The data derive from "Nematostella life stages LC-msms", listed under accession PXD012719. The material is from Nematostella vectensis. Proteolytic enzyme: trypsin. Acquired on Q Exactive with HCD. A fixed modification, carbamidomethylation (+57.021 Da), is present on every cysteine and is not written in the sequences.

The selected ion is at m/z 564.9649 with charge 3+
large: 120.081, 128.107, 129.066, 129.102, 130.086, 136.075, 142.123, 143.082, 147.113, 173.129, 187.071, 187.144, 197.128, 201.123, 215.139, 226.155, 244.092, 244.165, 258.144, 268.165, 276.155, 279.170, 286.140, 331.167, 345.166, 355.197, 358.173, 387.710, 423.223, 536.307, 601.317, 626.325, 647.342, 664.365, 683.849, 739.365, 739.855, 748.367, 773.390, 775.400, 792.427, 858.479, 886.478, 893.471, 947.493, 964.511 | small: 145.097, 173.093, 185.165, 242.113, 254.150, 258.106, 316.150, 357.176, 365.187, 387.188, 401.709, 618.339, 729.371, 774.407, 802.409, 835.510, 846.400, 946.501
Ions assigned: 120.081: immonium F; 129.102: y1-18; 130.086: y1-17; 147.113: y1; 187.144: a2; 197.128: b2-18; 215.139: b2; 258.144: y2-18; 268.165: b3-18; 276.155: y2; 316.150: SLD internal; 355.197: b4-18; 357.176: LDQ internal; 358.173: TQQ internal; 387.188: ASLD internal; 387.710: y6-18(2+); 423.223: y3; 536.307: y4; 601.317: b6; 647.342: y5-17; 664.365: y5; 729.371: b7; 774.407: y6-18; 775.400: y6-17; 792.427: y6; 893.471: y7; 946.501: y8-18; 964.511: y8
Putative IDs:
#1 ITASLDQATQQLFEK (confidence 0.99)
PTMs: none | Formula: C74H121N19O26 | Mass error: -0.1 ppm | Explained intensity: 44% | Bonds covered: 10 of 14 | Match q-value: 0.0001 | Protein: Uncharacterized protein (NEMVEDRAFT_v1g63023, A7RM94) | Protein's organism: Nematostella vectensis | Neutral mass: 1691.873 Da | Residues whose order the peaks leave open: I1-T2, A3-D6